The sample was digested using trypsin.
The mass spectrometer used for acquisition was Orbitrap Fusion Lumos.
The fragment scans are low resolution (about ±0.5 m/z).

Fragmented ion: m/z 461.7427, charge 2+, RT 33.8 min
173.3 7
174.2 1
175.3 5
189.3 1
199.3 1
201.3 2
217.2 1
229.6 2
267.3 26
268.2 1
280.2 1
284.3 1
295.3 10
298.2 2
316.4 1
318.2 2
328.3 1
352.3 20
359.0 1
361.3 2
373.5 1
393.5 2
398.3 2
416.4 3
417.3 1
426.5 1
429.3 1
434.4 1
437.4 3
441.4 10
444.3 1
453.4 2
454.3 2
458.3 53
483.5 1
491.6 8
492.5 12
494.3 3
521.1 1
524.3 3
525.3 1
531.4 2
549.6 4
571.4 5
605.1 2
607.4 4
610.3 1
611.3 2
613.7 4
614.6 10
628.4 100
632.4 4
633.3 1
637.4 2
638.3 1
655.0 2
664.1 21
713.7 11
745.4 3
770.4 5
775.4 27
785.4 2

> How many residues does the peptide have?
It contains 8 residues.

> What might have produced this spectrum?
1) FFGLPGER [very strong, 99%]

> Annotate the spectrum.
628.4 [y6+] | 458.3 [y4+] | 775.4 [y7+] | 267.3 [a2+] | 352.3 [b3+] | 295.3 [b2+] | 441.4 [y4-NH3+] | 571.4 [y5+] | 175.3 [y1+] | 437.4 [a4+] | 611.3 [y6-NH3+]

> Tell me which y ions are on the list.
y1, y4, y5, y6 and y7.

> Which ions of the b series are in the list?
b2 and b3.